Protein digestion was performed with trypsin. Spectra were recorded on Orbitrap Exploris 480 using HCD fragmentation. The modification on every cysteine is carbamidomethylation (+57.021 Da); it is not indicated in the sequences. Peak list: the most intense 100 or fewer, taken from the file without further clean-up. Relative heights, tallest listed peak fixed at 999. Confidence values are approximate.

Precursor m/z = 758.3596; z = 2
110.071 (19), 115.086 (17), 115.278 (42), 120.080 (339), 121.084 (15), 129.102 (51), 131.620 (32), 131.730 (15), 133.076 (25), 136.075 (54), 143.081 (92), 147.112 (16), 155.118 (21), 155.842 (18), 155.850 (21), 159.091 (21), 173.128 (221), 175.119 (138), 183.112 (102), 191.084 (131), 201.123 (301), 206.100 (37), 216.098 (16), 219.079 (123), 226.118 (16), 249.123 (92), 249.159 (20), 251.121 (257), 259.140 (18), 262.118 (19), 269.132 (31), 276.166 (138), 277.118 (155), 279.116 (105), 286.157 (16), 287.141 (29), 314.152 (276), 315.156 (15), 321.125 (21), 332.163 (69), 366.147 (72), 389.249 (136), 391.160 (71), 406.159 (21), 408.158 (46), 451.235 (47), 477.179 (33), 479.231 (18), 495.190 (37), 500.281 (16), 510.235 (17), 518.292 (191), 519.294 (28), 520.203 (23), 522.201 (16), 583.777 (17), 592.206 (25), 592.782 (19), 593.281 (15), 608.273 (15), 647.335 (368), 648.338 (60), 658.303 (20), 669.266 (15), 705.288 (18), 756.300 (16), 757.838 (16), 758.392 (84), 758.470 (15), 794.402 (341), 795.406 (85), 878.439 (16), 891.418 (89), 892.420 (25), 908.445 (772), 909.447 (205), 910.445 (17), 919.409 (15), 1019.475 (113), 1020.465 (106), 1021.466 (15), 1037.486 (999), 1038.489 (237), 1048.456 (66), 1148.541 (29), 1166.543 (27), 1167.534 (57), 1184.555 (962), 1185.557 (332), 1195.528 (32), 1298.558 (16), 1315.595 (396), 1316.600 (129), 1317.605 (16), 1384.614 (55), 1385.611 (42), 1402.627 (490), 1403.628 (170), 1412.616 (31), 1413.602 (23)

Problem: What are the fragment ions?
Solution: 1037.49 = y8, 1184.56 = y9, 908.45 = y7, 1402.63 = y11, 1315.60 = y10, 647.34 = y5, 794.40 = y6, 120.08 = imm F, 1185.56 = y9 13C, 201.12 = b2, 314.15 = b3-H2O, 251.12 = int. MF-CO, 1038.49 = y8 13C, 173.13 = a2, 909.45 = y7 13C, 518.29 = y4, 1403.63 = y11 13C, 277.12 = int. FE, 276.17 = y2, 175.12 = y1, 389.25 = y3, 191.08 = int. SM-CO, 1316.60 = y10 13C, 219.08 = int. SM, 1019.48 = y8-H2O, 1020.47 = y8-NH3, 279.12 = int. MF, 183.11 = b2-H2O, 249.12 = int. FE-CO, 891.42 = y7-NH3, 795.41 = y6 13C, 366.15 = int. SMF, 391.16 = int. FEN, 332.16 = b3, 648.34 = y5 13C, 1167.53 = y9-NH3, 1384.61 = y11-H2O, 451.24 = a4, 408.16 = int. MFE, 1385.61 = y11-H2O 13C, 495.19 = int. SMFE, 519.29 = y4 13C, 1166.54 = y9-H2O, 892.42 = y7-NH3 13C, 520.20 = int. ENFE, 406.16 = int. FEE, 658.30 = y10^2, 262.12 = int. NF, 592.78 = y9^2, 259.14 = y2-NH3, 705.29 = b6-NH3, 479.23 = b4, 910.45 = y7 13C2, 583.78 = y9-H2O^2, 522.20 = int. MFEN, 1298.56 = y10-NH3, 500.28 = y4-H2O, 1317.61 = y10 13C2, 593.28 = y9^2 13C, 608.27 = b5, 315.16 = b3-H2O 13C, 1021.47 = y8-NH3 13C, 121.08 = imm F 13C

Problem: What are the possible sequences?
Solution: ISMFENFEEITR (confident, 99%)

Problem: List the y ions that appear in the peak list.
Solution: y1, y2, y3, y4, y5, y6, y7, y8, y9, y10 and y11.